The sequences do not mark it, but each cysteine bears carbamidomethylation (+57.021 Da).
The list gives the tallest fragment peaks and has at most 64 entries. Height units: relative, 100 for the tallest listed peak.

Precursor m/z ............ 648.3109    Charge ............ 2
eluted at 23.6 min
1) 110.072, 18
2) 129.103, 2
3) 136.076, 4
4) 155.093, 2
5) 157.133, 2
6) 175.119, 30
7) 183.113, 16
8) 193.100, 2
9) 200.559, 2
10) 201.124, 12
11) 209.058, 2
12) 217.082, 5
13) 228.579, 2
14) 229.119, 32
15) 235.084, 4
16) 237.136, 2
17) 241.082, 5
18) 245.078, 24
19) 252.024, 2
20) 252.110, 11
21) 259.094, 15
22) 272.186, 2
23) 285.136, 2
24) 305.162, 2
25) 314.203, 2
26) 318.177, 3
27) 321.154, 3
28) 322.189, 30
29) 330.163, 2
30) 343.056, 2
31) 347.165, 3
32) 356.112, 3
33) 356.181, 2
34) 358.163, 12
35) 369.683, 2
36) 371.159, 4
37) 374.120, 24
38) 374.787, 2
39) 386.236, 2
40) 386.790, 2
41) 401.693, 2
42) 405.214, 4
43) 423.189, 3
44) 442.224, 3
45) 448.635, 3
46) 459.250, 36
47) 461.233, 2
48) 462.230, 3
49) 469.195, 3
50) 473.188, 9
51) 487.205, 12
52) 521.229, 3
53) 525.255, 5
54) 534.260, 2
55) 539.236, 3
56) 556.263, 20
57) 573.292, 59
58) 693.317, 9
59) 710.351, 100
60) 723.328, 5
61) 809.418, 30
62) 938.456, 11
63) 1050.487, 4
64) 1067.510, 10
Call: IDEQ[+0.9840]VHNHFR
Est. probability: 99%
Modifications: deamidation on Q4 | Calculated mass: 1294.6054 Da | Share of listed intensity explained: 87% | Backbone bonds with an ion: 8 of 9 | Taxon: Homo sapiens | Order not shown by the fragments: I1-D2
Assigned peaks: immonium H 110.072; y1 175.119; a2 201.124; internal DE-CO 217.082; b2 229.119; internal VH 237.136; internal EQ[+0.9840]-H2O 241.082; internal DE 245.078; internal HN 252.110; internal EQ[+0.9840] 259.094; internal HF 285.136; y2-NH3 305.162; y2 322.189; a3 330.163; y5-NH3++ 347.165; internal DEQ[+0.9840]-H2O 356.112; b3 358.163; internal DEQ[+0.9840] 374.120; y6++ 405.214; y3-NH3 442.224; y3 459.250; b4-H2O 469.195; internal DEQ[+0.9840]V 473.188; b4 487.205; y8-H2O++ 525.255; y8++ 534.260; y4-NH3 556.263; y4 573.292; y5-NH3 693.317; y5 710.351; b6 723.328; y6 809.418; y7 938.456; y8-NH3 1050.487; y8 1067.510

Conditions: Sample origin: Homo sapiens. Proteolysis was carried out with trypsin. The peptide ions were fragmented by HCD.